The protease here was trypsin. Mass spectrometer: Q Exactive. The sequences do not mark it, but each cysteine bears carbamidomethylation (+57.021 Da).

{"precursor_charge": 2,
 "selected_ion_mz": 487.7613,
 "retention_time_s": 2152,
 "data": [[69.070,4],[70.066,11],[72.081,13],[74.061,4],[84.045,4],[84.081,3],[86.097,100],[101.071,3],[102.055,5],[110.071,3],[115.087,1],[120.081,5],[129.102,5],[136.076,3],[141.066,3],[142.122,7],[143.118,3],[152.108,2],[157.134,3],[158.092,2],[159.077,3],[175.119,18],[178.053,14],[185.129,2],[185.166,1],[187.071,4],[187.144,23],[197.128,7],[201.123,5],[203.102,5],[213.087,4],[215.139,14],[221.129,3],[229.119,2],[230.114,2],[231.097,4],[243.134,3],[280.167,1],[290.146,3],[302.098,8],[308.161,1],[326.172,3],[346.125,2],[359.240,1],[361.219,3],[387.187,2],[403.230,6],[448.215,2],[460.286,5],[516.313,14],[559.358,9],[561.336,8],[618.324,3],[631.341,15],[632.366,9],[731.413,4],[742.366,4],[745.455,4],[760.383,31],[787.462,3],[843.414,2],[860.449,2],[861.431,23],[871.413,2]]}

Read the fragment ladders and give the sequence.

The precursor has m/z 487.7613 and charge 2+, which gives a neutral mass of 973.508 Da.

y ladder, starting at 19.018 for water plus a proton, read from the C-terminus:
y1 175.119: +156.101 = R
y2 290.146: +115.027 = D
y3 403.230: +113.084 = L/I
y4 516.313: +113.083 = L/I
y5 631.341: +115.028 = D
y6 760.383: +129.042 = E
y7 861.431: +101.048 = T
The whole peptide (MH+) lies 113.08 above the last y ion, matching L/I

We match the spectrum to ITEDLLDR, calculated mass 973.508 Da. The masses do not tell L from I, so that choice is not read from the ladders.

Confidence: very high
Peak assignments: 175.119 y1, 290.146 y2, 403.230 y3, 516.313 y4, 631.341 y5, 760.383 y6, 861.431 y7, 215.139 b2, 158.092 y1-NH3, 742.366 y6-H2O, 843.414 y7-H2O, 197.128 b2-H2O, 326.172 b3-H2O, 187.144 a2, 201.123 int DL-CO, 203.102 int TE-CO, 213.087 int TE-H2O, 229.119 int DL, 231.097 int TE, 346.125 int TED, 74.061 imm. T, 84.045 imm. E-H2O, 86.097 imm. L/I, 102.055 imm. E
Probably co-isolated: ADDIVTAIR (2+, m/z 487.27): 187.071 b2, 302.098 b3, 359.240 y3, 460.286 y4, 559.358 y5, 787.462 y7